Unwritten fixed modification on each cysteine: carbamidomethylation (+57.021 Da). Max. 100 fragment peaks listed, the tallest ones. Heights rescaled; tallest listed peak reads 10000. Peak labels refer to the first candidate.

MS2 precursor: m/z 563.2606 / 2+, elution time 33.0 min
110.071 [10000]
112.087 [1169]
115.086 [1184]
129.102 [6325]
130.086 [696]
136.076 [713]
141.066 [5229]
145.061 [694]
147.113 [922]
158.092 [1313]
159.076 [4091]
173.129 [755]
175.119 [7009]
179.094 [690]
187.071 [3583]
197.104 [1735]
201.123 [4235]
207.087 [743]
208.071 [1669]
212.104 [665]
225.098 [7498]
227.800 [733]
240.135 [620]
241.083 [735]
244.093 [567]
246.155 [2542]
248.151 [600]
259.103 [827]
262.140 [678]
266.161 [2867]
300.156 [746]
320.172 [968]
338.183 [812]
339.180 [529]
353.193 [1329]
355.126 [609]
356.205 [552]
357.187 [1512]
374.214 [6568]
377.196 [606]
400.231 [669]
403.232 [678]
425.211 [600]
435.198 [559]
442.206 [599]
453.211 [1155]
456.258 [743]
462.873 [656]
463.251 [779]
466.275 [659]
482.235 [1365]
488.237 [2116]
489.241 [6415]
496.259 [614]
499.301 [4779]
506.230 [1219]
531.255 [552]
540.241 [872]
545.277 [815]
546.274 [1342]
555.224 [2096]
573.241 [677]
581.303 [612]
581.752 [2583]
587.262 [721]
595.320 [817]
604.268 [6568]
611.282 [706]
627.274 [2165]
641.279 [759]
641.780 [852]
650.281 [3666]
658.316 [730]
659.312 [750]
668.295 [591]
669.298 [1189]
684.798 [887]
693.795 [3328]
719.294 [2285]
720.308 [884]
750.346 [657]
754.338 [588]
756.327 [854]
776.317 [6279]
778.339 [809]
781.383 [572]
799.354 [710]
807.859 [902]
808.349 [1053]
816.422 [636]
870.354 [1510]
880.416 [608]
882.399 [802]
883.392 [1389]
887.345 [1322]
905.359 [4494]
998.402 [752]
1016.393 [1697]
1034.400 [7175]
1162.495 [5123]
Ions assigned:
mz,ion
175.12,y1
338.18,y2
425.21,y3
496.26,y4
659.31,y5
320.17,b2
158.09,y1-NH3
112.09,imm(R-NH3)
136.08,imm(Y)
Best candidate: YRM[Oxidation]YASYR - highly likely, 85%
Mods: oxidation on M3
Chemical formula: C50H72N14O14S
Calculated monoisotopic mass: 1124.5073 Da
Bond coverage: 6 of 7
Precursor neutral mass: 1124.507 Da
Probable co-eluting peptide: ADLSHKEEGDDDQAR (3+, m/z 562.58): b2 187.07, y2 246.16, b3 300.16, y3 374.21, y4 489.24, y5 604.27, y6 719.29, y7 776.32, b7 781.38, y8 905.36, y9 1034.40, y10 1162.50

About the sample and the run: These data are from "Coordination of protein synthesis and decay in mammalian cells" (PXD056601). Sample species: Mus musculus. Proteins were proteolysed with trypsin. Instrument: Orbitrap Exploris 480 (fragmentation by HCD).